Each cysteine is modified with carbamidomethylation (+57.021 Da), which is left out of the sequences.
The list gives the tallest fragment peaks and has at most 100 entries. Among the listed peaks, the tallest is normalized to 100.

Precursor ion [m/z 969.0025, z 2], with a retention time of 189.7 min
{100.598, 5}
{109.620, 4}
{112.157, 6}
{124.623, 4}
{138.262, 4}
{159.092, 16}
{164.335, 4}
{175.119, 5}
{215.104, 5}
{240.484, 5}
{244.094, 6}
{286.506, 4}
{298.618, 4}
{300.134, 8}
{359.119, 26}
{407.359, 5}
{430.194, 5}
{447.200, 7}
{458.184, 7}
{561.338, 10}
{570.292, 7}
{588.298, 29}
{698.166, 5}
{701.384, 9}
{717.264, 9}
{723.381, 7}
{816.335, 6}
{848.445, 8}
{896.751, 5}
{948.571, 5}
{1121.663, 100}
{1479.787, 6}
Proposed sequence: DQDVGSDVPPEGVLGALLR (0.90)
Mods: none
Molecular formula: C83H137N23O30
Intensity explained: 53%
Bond coverage: 6 of 18
Residues the ladder does not order: D1-Q2, G5-D7, P9-L18
Labelled peaks:
y1: 175.119
y11: 1121.663
y11++: 561.338
b2: 244.094
b3: 359.119
b4: 458.184
b7: 717.264
b8: 816.335
a4: 430.194
internal DV: 215.104

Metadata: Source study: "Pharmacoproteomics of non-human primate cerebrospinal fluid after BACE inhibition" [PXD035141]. This one is from Macaca mulatta. Conditions of this sample: material: cerebrospinal fluid. The sample was digested using trypsin. Instrument = Q Exactive; fragmentation = HCD.